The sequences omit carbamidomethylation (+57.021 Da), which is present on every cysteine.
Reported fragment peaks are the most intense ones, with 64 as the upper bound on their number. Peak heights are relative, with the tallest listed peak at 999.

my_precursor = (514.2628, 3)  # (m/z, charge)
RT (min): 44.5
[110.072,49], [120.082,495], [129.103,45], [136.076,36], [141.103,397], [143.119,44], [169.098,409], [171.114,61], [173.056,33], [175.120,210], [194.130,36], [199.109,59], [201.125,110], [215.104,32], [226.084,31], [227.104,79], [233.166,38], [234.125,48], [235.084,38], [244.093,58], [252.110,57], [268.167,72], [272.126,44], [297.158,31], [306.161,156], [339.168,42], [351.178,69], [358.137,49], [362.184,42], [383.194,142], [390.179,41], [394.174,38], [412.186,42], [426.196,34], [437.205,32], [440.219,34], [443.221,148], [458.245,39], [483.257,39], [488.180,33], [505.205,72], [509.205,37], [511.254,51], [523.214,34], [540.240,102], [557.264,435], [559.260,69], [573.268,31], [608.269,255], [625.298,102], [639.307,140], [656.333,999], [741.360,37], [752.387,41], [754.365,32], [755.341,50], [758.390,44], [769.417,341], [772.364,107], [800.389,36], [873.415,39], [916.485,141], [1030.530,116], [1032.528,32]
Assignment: PAVDGANFIVNHMR
How sure: 0.99
Chemical formula: C67H105N21O19S
Monoisotopic mass: 1539.7616 Da
Precursor mass error: +3.2 ppm
Explained intensity: 81%
Bond coverage: 12 of 13
Observed mass: 1539.767 Da
Order not shown by the fragments: P1-A2
Fragment matches: 175.120 (y1), 306.161 (y2), 443.221 (y3), 557.264 (y4), 656.333 (y5), 769.417 (y6), 916.485 (y7), 1030.530 (y8), 169.098 (b2), 268.167 (b3), 383.194 (b4), 440.219 (b5), 511.254 (b6), 625.298 (b7), 772.364 (b8), 426.196 (y3-NH3), 540.240 (y4-NH3), 639.307 (y5-NH3), 752.387 (y6-NH3), 608.269 (b7-NH3), 755.341 (b8-NH3), 141.103 (a2), 483.257 (a6), 143.119 (internal AV-CO), 171.114 (internal AV), 173.056 (internal DG), 215.104 (internal VD), 244.093 (internal DGA), 252.110 (internal NH), 272.126 (internal VDG), 351.178 (internal VNH), 358.137 (internal DGAN), 390.179 (internal GANF), 110.072 (H immonium), 120.082 (F immonium)

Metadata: Source organism: Homo sapiens. Proteolytic enzyme: trypsin. Fragmentation | HCD.